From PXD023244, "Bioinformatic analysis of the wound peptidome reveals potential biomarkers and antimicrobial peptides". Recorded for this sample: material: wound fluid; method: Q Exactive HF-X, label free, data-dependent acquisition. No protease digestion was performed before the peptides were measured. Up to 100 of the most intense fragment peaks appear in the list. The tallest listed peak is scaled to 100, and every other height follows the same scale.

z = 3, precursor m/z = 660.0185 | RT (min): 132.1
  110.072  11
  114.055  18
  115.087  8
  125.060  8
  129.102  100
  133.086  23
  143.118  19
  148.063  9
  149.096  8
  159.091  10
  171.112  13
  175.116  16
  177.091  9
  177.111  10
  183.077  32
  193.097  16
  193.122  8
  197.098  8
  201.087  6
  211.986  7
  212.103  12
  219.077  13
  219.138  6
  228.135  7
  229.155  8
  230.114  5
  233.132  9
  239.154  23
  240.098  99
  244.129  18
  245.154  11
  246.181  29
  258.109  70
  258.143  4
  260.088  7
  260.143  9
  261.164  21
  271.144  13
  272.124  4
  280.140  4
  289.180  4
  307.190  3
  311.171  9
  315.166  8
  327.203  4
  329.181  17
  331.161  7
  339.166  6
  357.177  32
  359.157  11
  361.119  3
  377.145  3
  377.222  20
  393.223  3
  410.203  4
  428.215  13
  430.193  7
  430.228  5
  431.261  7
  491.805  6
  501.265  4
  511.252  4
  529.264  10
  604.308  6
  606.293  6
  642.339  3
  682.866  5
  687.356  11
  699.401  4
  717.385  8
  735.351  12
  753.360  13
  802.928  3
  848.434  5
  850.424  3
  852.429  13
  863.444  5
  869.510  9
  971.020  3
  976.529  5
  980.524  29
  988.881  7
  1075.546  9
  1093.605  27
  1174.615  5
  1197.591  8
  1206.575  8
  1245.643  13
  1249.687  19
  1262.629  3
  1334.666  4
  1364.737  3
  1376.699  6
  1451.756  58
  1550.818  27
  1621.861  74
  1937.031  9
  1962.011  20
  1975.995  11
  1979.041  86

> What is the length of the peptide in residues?
The peptide has 19 residues.

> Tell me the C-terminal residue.
Valine [V].

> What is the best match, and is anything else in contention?
1. [+42.0106]-ASGVAVSDGVIKVFNDMKV | 99%

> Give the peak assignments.
* 240.098 = b3-H2O
* 1621.861 = y15
* 258.109 = b3
* 1451.756 = y13
* 183.077 = b2-H2O
* 357.177 = b4
* 980.524 = y8
* 246.181 = y2
* 1550.818 = y14
* 1093.605 = y9
* 377.222 = y3
* 143.118 = int VA-CO
* 1249.687 = y11
* 114.055 = b1
* 244.129 = int SGV
* 329.181 = a4
* 171.112 = int VA
* 428.215 = b5
* 852.429 = y7
* 753.360 = y6
* 735.351 = y6-H2O
* 359.157 = int VSDG
* 260.143 = int MK
* 315.166 = int SGVA
* 229.155 = y2-NH3
* 228.135 = int GVA
* 260.088 = int SDG
* 606.293 = y5
* 201.087 = b2
* 339.166 = b4-H2O
* 682.866 = y12 2+
* 230.114 = a3
* 327.203 = int GVAV
* 272.124 = int DGV
* 258.143 = int AVS
* 410.203 = b5-H2O
* 377.145 = int FND
* 1364.737 = y12
* 361.119 = int NDM
* 802.928 = y15-NH3 2+

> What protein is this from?
Cofilin-1 (CFL1, P23528), residues 2 to 20.